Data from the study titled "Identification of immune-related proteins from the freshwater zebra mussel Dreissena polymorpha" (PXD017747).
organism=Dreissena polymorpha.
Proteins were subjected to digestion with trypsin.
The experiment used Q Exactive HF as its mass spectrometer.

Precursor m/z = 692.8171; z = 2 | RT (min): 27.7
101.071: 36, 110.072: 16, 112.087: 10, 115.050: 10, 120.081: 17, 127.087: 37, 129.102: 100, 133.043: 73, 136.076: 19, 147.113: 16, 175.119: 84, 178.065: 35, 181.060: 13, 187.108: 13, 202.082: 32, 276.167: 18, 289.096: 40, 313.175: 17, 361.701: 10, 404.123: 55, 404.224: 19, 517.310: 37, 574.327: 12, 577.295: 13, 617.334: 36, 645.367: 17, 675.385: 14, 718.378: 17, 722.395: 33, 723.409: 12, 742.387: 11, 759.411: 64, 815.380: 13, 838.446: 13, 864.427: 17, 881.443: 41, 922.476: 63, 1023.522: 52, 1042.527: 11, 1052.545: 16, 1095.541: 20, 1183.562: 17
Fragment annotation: 175.12 [y1 +R], 276.17 [y2 +T], 404.22 [y3 +Q], 517.31 [y4 +L], 645.37 [y5 +Q], 759.41 [y6 +N], 922.48 [y7 +Y], 1023.52 [y8 +T], 1183.56 [y9 +C(cam)], 202.08 [b2 +SN], 742.39 [y6-NH3], 101.07 [imm(Q)], 112.09 [imm(R-NH3)], 133.04 [imm(C(cam))], 136.08 [imm(Y)]
Best match: SNC(cam)TYNQLQTR
Confidence in the match: 0.99
Calculated mass: 1383.6201 Da; Precursor mass error: -0.3 ppm; Intensity explained: 46%; Protein match: Transcription elongation factor (DPMN_137584, A0A9D4JHT2); Position in protein: 259-269; Taxon: Dreissena polymorpha; Precursor neutral mass: 1383.620 Da; Order not shown by the fragments: S1-N2